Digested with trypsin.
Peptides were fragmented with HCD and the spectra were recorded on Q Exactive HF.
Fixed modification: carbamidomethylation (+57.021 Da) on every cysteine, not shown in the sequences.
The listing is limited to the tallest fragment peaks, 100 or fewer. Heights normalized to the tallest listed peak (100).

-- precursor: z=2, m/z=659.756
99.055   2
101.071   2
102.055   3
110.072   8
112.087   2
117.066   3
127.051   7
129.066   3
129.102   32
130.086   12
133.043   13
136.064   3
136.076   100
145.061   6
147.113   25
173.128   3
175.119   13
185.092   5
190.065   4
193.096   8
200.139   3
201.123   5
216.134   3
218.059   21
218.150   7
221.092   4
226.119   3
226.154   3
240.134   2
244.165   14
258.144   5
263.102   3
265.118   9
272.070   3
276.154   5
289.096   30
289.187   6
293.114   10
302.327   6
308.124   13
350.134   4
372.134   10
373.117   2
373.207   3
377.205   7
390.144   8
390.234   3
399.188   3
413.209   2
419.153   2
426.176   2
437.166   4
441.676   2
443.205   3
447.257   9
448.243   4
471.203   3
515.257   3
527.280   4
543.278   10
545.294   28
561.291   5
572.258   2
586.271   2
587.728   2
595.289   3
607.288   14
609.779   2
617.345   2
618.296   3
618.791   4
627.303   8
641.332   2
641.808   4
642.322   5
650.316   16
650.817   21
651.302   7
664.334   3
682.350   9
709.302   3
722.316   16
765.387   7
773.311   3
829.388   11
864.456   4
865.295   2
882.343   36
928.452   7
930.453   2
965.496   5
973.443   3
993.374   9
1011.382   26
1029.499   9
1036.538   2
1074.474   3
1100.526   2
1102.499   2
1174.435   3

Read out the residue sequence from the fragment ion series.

For precursor m/z 659.756 and charge 2+: neutral mass 1317.497 Da.

y series | from C-terminus | start H2O + H+ (19.018):
y1 147.113: +128.095 = K
y2 218.150: +71.037 = A
y3 289.187: +71.037 = A
y4 390.234: +101.047 = T
y5 447.257: +57.023 = G
y6 607.288: +160.031 = C(+57.02)
y7 722.316: +115.028 = D
y8 882.343: +160.027 = C(+57.02)
y9 1011.382: +129.039 = E
Intact peptide (MH+) less the final y ion: 307.12 = a stretch that the mass alone does not identify

b ions in order from the N-terminus, measured from a proton (1.007):
b2 145.061: +144.054 = a gap that could be G + S
b3 308.124: +163.063 = Y
b4 437.166: +129.042 = E

Reading, N- to C-terminus: <gap 144.054>YECDCGTAAK (unresolved stretches are given as masses).

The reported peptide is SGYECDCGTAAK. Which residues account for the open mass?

144.054 Da is SG, whose residues add up to 144.053.
The peptide's calculated mass is 1317.497 Da.

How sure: confident
Fragment annotation: immonium E 102.055, a2+ 117.066, b2-H2O+ 127.051, y1-H2O+ 129.102, y1-NH3+ 130.086, immonium C(cam) 133.043, immonium Y 136.076, b2+ 145.061, y1+ 147.113, y2-H2O+ 200.139, y2-NH3+ 201.123, y2+ 218.150, y3+ 289.187, b3+ 308.124, internal-GYE 350.134, y4-NH3+ 373.207, y4+ 390.234, b4-H2O+ 419.153, b4+ 437.166, y8++ 441.676, y5+ 447.257, y10++ 587.728, y6+ 607.288, y7+ 722.316, y8+ 882.343, y9-H2O+ 993.374, y9+ 1011.382
Probable second peptide in the scan: CGATVM(+15.99)HPATEK (2+), giving b2+ 218.059, y2+ 276.154, b3+ 289.096, y3+ 377.205, b4+ 390.144, y4+ 448.243, y5+ 545.294, y6+ 682.350, b7+ 773.311, y7+ 829.388, y8+ 928.452, y9+ 1029.499